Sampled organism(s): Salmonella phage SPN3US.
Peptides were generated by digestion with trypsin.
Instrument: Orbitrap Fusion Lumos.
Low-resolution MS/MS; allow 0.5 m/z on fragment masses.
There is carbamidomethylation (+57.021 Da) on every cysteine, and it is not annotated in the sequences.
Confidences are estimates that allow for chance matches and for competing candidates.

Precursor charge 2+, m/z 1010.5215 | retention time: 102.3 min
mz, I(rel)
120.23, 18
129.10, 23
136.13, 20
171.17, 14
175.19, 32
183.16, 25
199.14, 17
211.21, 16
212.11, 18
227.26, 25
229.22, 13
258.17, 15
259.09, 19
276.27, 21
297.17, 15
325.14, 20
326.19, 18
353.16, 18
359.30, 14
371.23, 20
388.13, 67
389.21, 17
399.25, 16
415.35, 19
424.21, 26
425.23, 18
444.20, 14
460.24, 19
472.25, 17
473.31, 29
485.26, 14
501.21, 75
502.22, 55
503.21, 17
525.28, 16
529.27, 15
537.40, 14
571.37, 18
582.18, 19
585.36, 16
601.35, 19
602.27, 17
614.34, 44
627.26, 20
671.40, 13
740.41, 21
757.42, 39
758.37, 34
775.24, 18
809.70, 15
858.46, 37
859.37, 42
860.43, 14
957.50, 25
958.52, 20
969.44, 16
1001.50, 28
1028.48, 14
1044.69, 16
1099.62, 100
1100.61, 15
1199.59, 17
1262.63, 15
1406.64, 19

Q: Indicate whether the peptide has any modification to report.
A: Yes. To be listed: cyclisation to pyroglutamate on the N-terminus.

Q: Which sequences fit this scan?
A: (-17.03)-QFELLGSYPLNESVAITR - 0.99

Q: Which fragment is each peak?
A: [(1099.62, "y_10"), (501.21, "b_4"), (388.13, "b_3"), (614.34, "b_5"), (757.42, "y_7-H2O"), (175.19, "y_1"), (473.31, "a_4"), (276.27, "y_2"), (740.41, "b_7-H2O"), (136.13, "Imm-Y"), (371.23, "y_3-H2O or b_3-NH3"), (1406.64, "y_13"), (460.24, "y_4"), (259.09, "b_2"), (120.23, "Imm-F"), (389.21, "y_3"), (258.17, "y_2-H2O"), (1262.63, "y_11"), (1100.61, "y_10 iso1"), (671.40, "b_6")]

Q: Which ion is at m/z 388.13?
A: It is b_3 at m/z 388.13: the first 3 residues (QFE), charge 1+.